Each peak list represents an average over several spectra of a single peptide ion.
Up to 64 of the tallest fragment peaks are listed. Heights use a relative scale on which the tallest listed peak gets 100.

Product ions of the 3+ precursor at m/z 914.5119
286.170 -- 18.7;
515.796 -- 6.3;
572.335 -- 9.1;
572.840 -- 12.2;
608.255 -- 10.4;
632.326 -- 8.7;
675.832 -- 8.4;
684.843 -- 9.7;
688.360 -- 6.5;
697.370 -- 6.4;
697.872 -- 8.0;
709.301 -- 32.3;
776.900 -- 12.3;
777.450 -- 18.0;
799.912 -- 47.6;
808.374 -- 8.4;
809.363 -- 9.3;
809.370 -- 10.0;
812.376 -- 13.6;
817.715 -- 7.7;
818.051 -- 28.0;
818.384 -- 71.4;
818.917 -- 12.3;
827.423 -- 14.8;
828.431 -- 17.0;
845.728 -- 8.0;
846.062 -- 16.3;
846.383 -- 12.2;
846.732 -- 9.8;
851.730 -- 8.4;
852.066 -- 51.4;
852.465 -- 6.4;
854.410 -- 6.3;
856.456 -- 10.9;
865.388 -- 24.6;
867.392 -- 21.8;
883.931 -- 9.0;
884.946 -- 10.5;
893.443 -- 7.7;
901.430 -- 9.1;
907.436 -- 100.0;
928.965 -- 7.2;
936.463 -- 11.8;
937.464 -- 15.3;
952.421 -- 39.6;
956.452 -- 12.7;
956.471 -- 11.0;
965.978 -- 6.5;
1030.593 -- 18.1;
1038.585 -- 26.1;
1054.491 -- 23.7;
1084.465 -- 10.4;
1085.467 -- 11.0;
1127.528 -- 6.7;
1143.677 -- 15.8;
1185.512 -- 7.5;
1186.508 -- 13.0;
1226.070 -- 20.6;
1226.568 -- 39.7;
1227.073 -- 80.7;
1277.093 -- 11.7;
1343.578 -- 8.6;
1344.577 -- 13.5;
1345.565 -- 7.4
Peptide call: LGATHVVVPGVLPVGC[Carbamidomethyl]FPIYLTLYR
ID confidence: possible
Fragment annotation: 515.796: b11^2, 572.335: b12^2, 572.840: b12^2 M+1, 777.450: b8, 799.912: y13^2, 852.465: b17^2, 856.456: y14^2, 1030.593: b11, 1038.585: y8, 1143.677: b12

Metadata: Sample origin: Zea mays. Fragmentation technique: CID.